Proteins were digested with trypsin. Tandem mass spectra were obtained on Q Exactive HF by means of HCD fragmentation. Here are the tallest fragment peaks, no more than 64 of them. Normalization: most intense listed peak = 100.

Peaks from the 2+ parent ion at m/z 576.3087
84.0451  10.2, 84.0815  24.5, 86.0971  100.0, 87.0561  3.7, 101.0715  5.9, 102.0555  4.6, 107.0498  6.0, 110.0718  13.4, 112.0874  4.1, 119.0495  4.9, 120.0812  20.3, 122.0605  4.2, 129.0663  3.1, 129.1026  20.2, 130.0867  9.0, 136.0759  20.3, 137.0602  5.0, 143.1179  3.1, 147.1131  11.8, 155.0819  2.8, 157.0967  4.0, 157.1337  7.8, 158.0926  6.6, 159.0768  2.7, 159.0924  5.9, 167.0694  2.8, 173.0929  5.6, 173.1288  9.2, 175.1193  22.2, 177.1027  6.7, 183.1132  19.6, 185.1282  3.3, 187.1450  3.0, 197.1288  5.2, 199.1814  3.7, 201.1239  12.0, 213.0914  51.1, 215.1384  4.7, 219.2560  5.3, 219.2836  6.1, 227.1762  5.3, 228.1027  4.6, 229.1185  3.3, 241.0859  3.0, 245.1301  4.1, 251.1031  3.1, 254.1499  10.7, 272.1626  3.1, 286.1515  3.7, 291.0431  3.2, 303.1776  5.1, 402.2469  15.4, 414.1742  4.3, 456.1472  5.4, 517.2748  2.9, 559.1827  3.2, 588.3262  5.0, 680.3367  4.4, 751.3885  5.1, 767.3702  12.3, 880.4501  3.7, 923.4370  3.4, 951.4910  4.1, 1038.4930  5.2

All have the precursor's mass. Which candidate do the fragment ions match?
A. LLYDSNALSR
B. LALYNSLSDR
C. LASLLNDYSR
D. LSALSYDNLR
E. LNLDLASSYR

Choice D (LSALSYDNLR). The matched b and y ions number 2 for A, 2 for B, 5 for C, 9 for D and 1 for E.

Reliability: 0.99
Annotated peaks: 86.0971 L/I immonium, 87.0561 N immonium, 112.0874 R-NH3 immonium, 136.0759 Y immonium, 157.1337 int AL-CO, 158.0926 y1-NH3+, 159.0768 int SA, 173.1288 a2+, 175.1193 y1+, 183.1132 b2-H2O+, 185.1282 int AL, 201.1239 b2+, 251.1031 int SY, 254.1499 b3-H2O+, 272.1626 b3+, 402.2469 y3+, 517.2748 y4+, 680.3367 y5+, 767.3702 y6+, 880.4501 y7+, 951.4910 y8+